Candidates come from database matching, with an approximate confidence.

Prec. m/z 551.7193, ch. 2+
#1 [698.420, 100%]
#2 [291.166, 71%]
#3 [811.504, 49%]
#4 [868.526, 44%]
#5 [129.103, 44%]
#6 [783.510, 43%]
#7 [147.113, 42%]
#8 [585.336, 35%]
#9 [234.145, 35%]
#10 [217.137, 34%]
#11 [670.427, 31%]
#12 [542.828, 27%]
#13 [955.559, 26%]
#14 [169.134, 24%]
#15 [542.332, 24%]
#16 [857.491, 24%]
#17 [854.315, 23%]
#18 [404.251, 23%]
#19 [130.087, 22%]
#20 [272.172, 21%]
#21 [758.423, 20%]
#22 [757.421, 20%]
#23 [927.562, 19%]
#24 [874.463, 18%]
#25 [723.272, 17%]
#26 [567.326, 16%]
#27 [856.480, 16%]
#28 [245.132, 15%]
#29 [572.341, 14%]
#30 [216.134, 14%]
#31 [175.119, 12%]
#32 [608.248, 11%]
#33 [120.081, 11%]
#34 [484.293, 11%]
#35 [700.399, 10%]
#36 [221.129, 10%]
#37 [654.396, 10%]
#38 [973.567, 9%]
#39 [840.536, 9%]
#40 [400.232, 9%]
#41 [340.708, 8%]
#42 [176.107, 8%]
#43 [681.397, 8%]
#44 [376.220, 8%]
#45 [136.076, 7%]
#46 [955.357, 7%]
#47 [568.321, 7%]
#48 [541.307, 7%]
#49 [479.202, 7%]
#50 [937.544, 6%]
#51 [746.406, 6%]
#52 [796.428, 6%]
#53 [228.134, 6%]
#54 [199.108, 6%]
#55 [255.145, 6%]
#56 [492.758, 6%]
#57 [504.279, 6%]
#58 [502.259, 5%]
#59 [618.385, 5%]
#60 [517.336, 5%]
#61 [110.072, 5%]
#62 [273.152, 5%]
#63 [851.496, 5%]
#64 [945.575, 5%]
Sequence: FTMDEGC(cam)SR - 90%
PTMs: carbamidomethylation on C7; Matched intensity: 8%; Cleavages seen: 6 of 8; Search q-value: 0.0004
Annotation: immonium F = 120.081, y1 = 175.119, a2 = 221.129, y4 = 479.202, y5 = 608.248, y6 = 723.272, y7 = 854.315, y8 = 955.357
Probable second peptide in the scan: REVVTLIGSK, charge 2, m/z 551.34; its peaks: y1 = 147.113, y2 = 234.145, y3 = 291.166, y4 = 404.251, y5 = 517.336, b5 = 585.336, y6 = 618.385, b6 = 698.420, b7 = 811.504, b8 = 868.526, b9 = 955.559

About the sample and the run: The sample under study is from Moorella thermoacetica ATCC 39073. The proteins were cleaved with trypsin. The fragmentation method was HCD, and the measurements were made on Orbitrap Fusion Lumos.